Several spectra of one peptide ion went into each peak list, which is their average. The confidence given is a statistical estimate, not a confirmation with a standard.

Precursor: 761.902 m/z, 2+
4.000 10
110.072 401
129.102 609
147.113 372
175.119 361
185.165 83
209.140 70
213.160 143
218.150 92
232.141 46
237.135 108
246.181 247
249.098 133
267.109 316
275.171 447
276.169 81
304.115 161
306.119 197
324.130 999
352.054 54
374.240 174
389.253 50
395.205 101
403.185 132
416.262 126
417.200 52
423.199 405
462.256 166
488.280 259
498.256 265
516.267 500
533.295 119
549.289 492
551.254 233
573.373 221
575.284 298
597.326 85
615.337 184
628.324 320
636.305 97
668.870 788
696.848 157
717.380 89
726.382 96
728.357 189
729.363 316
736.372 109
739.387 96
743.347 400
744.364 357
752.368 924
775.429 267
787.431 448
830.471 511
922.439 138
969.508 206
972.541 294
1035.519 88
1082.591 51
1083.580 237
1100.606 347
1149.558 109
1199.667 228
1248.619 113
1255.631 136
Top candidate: ADHVQK[Carbamidomethyl]GEINVGAK
Conf.: 0.98
Modified residues: carbamidomethylation on K6 | Molecular formula: C64H107N21O22 | Calculated monoisotopic mass: 1521.7900 Da | Matched intensity: 50% | Bond coverage: 12 of 13
Fragment matches: {"324.13": "b3", "668.87": "y12^2", "129.10": "y1-H2O", "787.43": "y8", "275.17": "y3", "423.20": "b4", "110.07": "imm. H", "147.11": "y1", "1100.61": "y10", "575.28": "b10^2", "972.54": "y9", "488.28": "y5", "1083.58": "y10-NH3", "551.25": "b5", "1199.67": "y11", "306.12": "b3-H2O", "374.24": "y4", "922.44": "b8", "1248.62": "b11", "736.37": "b6", "1149.56": "b10", "237.14": "int(HV)", "395.21": "a4", "726.38": "y13^2", "218.15": "y2", "717.38": "y13-H2O^2", "1035.52": "b9", "209.14": "int(HV-CO)", "1082.59": "y10-H2O"}

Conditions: This sample is of Escherichia coli origin. The spectra were recorded with HCD fragmentation.